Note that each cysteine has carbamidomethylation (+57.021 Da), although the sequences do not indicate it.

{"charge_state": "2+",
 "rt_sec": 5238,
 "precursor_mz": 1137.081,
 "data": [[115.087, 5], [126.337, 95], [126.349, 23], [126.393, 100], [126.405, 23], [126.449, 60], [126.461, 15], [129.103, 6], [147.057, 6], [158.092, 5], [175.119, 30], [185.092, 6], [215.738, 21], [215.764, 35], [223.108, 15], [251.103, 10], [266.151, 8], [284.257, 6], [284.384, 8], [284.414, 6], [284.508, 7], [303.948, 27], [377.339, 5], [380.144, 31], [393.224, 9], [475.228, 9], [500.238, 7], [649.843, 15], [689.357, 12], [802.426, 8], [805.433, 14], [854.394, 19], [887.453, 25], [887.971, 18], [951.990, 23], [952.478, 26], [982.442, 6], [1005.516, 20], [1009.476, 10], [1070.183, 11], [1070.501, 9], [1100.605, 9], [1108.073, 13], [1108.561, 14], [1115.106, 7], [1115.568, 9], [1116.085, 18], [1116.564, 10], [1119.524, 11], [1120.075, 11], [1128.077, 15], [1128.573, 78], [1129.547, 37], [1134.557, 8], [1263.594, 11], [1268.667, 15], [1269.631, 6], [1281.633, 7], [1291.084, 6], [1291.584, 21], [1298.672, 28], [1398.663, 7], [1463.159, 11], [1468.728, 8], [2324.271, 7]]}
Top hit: LQEEIQLREEAENNLAAFR
Confidence: fairly high, 90%
Formula: C97H157N29O34
Calculated mass: 2272.1448 Da
Intensity explained: 21%
Cleavages seen: 8 of 18
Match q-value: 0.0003
Order not shown by the fragments: L1-E3, I5-R8, A11-E12, N13-A16, A17-F18
Annotated peaks: y1-NH3 158.092 | y1 175.119 | y3 393.224 | b4 500.238 | y7 805.433 | y16++ 951.990 | y9 1005.516 | precursor-H2O++ 1128.077 | precursor-NH3++ 1128.573 | y10 1134.557 | y11 1263.594 | b10 1268.667 | b12 1468.728

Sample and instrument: Derived from Mus musculus. Recorded for this sample: genotype: wild type; health: healthy. For digestion, trypsin was used. The instrument was Q Exactive HF-X, and the fragmentation method was HCD.